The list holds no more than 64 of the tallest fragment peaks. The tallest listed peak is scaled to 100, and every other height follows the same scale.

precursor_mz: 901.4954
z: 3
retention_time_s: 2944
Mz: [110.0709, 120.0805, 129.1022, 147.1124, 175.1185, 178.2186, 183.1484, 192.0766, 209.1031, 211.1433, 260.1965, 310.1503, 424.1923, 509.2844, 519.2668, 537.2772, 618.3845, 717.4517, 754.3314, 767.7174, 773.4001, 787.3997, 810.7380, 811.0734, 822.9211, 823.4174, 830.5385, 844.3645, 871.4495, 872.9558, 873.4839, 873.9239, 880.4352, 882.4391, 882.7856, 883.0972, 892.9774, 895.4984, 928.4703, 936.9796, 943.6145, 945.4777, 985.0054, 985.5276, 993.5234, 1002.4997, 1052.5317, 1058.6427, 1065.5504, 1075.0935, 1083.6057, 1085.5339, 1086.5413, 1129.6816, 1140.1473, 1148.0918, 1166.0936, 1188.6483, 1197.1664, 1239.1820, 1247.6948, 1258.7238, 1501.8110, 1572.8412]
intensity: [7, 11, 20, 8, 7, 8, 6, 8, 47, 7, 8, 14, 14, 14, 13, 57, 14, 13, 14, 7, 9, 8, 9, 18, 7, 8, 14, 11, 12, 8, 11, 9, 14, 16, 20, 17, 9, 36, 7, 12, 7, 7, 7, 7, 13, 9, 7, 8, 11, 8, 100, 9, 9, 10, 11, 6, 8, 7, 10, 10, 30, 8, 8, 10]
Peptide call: AHTNLPGPLTKANEEADLLVSSALIK
Match confidence: very high, 99%
Also possible: none in contention
Modifications: none | Molecular formula: C119H200N32O39 | Monoisotopic mass: 2701.4650 Da | Error: -0.2 ppm | Matched intensity: 69% | Cleavages seen: 15 of 25 | Order taken from the database: A1-H2, P6-K11, N13-E14, S21-L24
Assigned peaks: y21++ = 1083.6057, b5 = 537.2772, b2 = 209.1031, prec-H2O+++ = 895.4984, y24++ = 1247.6948, y1-H2O = 129.1022, a5 = 509.2844, b3 = 310.1503, b4 = 424.1923, y8 = 830.5385, b17++ = 880.4352, y6 = 618.3845, b5-H2O = 519.2668, y7 = 717.4517, b19++ = 993.5234, b18++ = 936.9796, y22++ = 1140.1473, y23++ = 1197.1664, y15 = 1572.8412, y24-NH3++ = 1239.1820, y11 = 1129.6816, y17-NH3++ = 892.9774, b15++ = 787.3997, y2 = 260.1965, b16++ M+1 = 823.4174, y10 = 1058.6427, y21-NH3++ = 1075.0935, y14 = 1501.8110, y1 = 147.1124, y12 = 1258.7238, y9 = 943.6145, b16++ = 822.9211, b18-NH3++ = 928.4703, internal-LP = 211.1433, y23-NH3++ = 1188.6483, b19-NH3++ = 985.0054, Imm-H = 110.0709, internal-LP-CO = 183.1484

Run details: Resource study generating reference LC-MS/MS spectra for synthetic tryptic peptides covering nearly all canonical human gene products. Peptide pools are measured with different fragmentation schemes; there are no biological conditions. Sample details: run type: standard. The peptide ions were fragmented by HCD. These are synthetic peptides, not a digest.